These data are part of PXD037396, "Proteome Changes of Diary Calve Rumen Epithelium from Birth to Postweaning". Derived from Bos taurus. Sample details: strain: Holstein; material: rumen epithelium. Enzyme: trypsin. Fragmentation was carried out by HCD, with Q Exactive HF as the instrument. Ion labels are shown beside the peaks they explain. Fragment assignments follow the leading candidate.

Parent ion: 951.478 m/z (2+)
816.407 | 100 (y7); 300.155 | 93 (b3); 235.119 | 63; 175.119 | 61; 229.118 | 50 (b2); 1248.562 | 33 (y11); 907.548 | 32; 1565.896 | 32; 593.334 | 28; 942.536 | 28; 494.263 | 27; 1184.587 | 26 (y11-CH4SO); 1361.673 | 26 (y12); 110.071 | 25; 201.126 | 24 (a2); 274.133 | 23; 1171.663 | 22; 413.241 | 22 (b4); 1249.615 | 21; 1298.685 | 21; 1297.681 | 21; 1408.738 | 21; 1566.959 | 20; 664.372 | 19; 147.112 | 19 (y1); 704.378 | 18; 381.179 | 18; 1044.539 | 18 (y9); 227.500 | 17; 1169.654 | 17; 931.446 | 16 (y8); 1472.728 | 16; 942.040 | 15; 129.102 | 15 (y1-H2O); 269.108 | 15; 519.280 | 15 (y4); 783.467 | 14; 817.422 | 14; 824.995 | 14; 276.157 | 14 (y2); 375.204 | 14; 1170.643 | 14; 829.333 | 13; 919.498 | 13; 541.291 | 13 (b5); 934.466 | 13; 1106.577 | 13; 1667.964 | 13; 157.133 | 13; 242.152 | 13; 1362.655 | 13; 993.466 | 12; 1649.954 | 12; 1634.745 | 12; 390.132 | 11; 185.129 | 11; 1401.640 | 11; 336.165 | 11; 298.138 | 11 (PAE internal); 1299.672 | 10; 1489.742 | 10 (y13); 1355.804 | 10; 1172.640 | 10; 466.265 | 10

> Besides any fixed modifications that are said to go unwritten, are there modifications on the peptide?
Yes, the peptide bears oxidation on M8.

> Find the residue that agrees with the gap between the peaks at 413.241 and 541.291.
Peak-to-peak difference 128.050; matches glutamine (Q), residue mass 128.059.

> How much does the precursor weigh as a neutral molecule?
The m/z less the proton mass (1.00728), all multiplied by 2, is 1900.941 Da.

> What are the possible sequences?
DLAIQLGM[+15.9949]LDPAEKDEK - very strong, 99%

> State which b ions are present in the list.
b2, b3, b4 and b5.

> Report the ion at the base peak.
The peak at m/z 816.407 is y7: the last 7 residues (PAEKDEK), charge 1+.

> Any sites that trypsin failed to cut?
Cleavage did not occur after K14; the total is 1.

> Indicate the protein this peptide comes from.
Peroxiredoxin-6 (PRDX6, O77834), residues 109 to 125; it is shared, with other genes numbering 1.